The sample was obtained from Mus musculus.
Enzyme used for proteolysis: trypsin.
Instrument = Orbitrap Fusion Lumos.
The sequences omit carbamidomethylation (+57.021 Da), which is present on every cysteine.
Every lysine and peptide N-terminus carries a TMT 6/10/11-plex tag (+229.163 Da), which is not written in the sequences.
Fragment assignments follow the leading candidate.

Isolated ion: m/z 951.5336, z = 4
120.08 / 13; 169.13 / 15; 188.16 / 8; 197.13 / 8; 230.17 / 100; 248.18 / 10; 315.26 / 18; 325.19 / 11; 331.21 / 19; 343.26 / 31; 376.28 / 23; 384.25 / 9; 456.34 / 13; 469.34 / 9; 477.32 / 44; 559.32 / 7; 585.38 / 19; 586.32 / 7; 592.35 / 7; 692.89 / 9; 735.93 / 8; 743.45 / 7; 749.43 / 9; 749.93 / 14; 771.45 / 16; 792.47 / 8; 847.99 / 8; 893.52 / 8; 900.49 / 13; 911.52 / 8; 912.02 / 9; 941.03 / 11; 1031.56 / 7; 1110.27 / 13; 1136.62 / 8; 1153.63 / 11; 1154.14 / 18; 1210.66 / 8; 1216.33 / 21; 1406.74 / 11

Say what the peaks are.
376.28  y1 +K
477.32  y2 +T
592.35  y3 +D
792.47  y5 +SL
893.52  y6 +T
941.03  y14++
1153.63  y18++
343.26  b1 +L
456.34  b2 +L
585.38  b3 +E
771.45  b5 +GE
900.49  b6 +E
692.89  b10++
749.43  b11++ +I
911.52  b14++ +PVQ
315.26  a1
743.45  a5
169.13  internal PV-CO
197.13  internal PV
325.19  internal PVQ
120.08  imm. F
230.17  tag ion
749.93  b11++ M+1
912.02  b14++ M+1
1154.14  y18++ M+1

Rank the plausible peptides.
LLEGEENRITIPVQTFSNLQIRETSLDTK, 99%

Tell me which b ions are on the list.
b1, b2, b3, b5, b6, b10, b11 and b14.